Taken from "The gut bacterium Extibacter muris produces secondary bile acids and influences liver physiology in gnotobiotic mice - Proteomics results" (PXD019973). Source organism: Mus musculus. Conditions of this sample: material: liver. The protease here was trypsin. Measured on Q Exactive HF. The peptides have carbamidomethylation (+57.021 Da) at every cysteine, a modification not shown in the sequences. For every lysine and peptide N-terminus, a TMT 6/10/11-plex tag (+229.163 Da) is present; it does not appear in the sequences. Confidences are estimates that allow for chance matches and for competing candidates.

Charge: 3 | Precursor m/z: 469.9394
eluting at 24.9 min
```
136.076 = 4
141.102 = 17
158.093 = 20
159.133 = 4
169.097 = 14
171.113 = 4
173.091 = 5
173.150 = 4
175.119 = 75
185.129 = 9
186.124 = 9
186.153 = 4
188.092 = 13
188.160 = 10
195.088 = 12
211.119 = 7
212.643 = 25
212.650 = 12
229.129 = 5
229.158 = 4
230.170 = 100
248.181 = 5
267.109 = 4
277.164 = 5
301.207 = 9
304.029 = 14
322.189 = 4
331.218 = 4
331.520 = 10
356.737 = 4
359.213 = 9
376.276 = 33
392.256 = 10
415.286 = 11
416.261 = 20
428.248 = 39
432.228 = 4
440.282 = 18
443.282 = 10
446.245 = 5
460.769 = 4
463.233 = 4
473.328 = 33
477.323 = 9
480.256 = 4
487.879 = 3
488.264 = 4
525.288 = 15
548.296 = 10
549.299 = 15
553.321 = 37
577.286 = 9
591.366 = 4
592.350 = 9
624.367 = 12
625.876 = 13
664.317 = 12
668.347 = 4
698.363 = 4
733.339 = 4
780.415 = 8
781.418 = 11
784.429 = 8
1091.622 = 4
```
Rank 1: ARPSVDHGLAR
P(correct): 99%
PTMs: only the fixed ones
Elemental formula: C57[13C]4H103N20[15N]O17
Intensity explained: 45%
Cleavages seen: 7 of 10
Species: Mus musculus
Neutral mass: 1406.796 Da
Order taken from the database: P3-V5, L9-A10
Peak assignments: 158.093 -> y1-NH3, 175.119 -> y1, 229.129 -> y2-NH3, 229.158 -> b2(2+), 230.170 -> whole tag, 277.164 -> y5(2+), 301.207 -> b1, 416.261 -> y4, 428.248 -> b6(2+), 440.282 -> b2-NH3, 488.264 -> b7-NH3(2+), 525.288 -> b8(2+), 553.321 -> y5, 624.367 -> b4-NH3, 668.347 -> y6